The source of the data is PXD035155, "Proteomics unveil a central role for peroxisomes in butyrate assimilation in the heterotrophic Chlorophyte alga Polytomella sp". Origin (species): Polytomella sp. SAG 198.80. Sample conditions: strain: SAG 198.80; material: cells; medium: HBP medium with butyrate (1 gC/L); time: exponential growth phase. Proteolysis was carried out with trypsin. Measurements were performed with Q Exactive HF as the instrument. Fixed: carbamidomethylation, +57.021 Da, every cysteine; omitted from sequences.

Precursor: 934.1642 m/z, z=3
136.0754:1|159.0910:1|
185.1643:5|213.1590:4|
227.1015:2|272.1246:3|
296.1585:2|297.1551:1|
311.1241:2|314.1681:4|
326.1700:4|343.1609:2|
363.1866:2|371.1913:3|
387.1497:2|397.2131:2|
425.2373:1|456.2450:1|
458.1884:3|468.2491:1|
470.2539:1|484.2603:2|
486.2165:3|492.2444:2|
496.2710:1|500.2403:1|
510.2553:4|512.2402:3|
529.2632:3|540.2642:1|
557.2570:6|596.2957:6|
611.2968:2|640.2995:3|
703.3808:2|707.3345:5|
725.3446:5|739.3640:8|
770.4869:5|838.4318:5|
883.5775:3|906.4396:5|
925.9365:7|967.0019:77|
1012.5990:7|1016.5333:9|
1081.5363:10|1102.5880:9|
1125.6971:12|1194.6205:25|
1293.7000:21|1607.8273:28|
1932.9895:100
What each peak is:
mz,ion
363.1866,y3+
510.2553,y4+
725.3446,y6+
838.4318,y7+
1081.5363,y9+
1194.6205,y10+
1293.7000,y11+
1607.8273,y13+
1932.9895,y16+
967.0019,y16++
1016.5333,y17++
213.1590,b2+
456.2450,b5+
1102.5880,b20++
492.2444,y4-H2O+
707.3345,y6-H2O+
185.1643,a2+
227.1015,int. PE
272.1246,int. DGV
314.1681,int. VDV
326.1700,int. VPE
343.1609,int. VADG
371.1913,int. GVDV
387.1497,int. DGVD
425.2373,int. VVPE
159.0910,immonium W
Best candidate: IVADGVDVVPEVWQVLDKIQSFSEK 0.99
Modified residues: none
Formula: C128H202N30O40
Calculated monoisotopic mass: 2799.4695 Da
Matched intensity: 78%
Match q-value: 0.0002
Residues whose order the peaks leave open: I1-V2, A3-G5, V6-V8, P10-V12, W13-Q14, D17-K18, S23-K25